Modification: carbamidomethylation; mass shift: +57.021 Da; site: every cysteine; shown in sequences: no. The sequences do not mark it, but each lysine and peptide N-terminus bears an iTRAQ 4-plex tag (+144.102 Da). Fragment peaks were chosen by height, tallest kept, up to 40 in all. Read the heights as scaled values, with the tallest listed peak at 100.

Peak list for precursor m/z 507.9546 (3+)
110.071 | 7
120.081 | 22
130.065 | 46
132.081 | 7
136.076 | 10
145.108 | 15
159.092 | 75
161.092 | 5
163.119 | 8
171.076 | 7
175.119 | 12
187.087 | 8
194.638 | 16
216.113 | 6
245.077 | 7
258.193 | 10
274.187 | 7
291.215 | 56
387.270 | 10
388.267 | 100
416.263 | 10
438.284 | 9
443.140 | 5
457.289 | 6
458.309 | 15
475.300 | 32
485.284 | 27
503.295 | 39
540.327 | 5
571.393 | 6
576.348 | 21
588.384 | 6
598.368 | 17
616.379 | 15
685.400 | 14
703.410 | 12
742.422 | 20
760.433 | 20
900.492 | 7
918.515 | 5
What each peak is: {"291.22": "y1", "388.27": "y2", "194.64": "y2++", "475.30": "y3", "576.35": "y4", "258.19": "b1", "416.26": "b3", "503.30": "b4", "616.38": "b5", "703.41": "b6", "760.43": "b7", "274.19": "y1-NH3", "457.29": "y3-H2O", "485.28": "b4-H2O", "598.37": "b5-H2O", "685.40": "b6-H2O", "742.42": "b7-H2O", "588.38": "a5", "159.09": "imm W", "145.11": "intact tag"}
Peptide: LTGSLSGWTSPK - secure
PTMs: only the fixed ones | Elemental formula: C63[13C]6H112N16[15N]2O20 | Theoretical neutral mass: 1520.8442 Da | Share of listed intensity explained: 71% | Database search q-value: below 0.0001

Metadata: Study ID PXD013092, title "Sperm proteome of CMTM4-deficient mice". The sample was sourced from Mus musculus. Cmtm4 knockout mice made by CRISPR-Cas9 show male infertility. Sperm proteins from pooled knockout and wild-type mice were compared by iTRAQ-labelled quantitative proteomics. Recorded for this sample: material: sperm; itraq mix: Cmtm4 knockout and wild type. The digest was prepared with trypsin. Measurements were performed with Q Exactive as the instrument.